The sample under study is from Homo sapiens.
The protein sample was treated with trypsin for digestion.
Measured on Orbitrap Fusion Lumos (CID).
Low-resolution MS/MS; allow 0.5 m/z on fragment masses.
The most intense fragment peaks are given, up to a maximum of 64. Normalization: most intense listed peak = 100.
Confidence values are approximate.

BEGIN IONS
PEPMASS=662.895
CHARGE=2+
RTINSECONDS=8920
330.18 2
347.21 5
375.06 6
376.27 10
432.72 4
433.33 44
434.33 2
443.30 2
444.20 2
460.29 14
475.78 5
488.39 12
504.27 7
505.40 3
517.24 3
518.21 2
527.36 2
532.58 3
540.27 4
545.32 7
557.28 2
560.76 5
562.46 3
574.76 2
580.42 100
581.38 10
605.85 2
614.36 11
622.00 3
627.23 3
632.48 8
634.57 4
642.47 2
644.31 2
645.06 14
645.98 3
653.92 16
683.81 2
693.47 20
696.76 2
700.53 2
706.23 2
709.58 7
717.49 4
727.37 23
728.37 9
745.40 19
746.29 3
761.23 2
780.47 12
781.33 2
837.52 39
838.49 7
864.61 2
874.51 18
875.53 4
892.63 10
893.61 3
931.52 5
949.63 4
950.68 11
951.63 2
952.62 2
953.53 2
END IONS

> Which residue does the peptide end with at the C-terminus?
K (lysine).

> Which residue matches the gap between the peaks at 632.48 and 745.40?
That is a gap of 112.92, so it matches leucine or isoleucine (L/I) (residue mass 113.08).

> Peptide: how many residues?
A total of 11 residues.

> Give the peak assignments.
347.21 is a4, 376.27 is y1, 433.33 is y2, 434.33 is y2+i, 460.29 is a5, 488.39 is b5, 527.36 is b6-H2O, 545.32 is b6, 562.46 is y3-H2O, 580.42 is y3, 581.38 is y3+i, 614.36 is b7-H2O, 632.48 is b7, 653.92 is precursor-H2O(2+), 693.47 is y4, 717.49 is a8, 727.37 is b8-H2O, 728.37 is b8-H2O+i, 745.40 is b8, 746.29 is b8+i, 780.47 is y5, 781.33 is y5+i, 837.52 is y6, 838.49 is y6+i, 874.51 is b9-H2O, 875.53 is b9-H2O+i, 892.63 is b9, 893.61 is b9+i, 931.52 is b10-H2O, 949.63 is b10, 950.68 is y7, 951.63 is y7+i

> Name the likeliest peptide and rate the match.
GFGLLGSIFGK(+229.16), high

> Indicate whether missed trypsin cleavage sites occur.
It has none.

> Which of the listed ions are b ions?
b5, b6, b7, b8, b9 and b10.

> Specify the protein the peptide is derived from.
Vitamin K epoxide reductase complex subunit 1-like protein 1 (VKORC1L1, Q8N0U8), residues 69 to 79.

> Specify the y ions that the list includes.
y1, y2, y3, y4, y5, y6 and y7.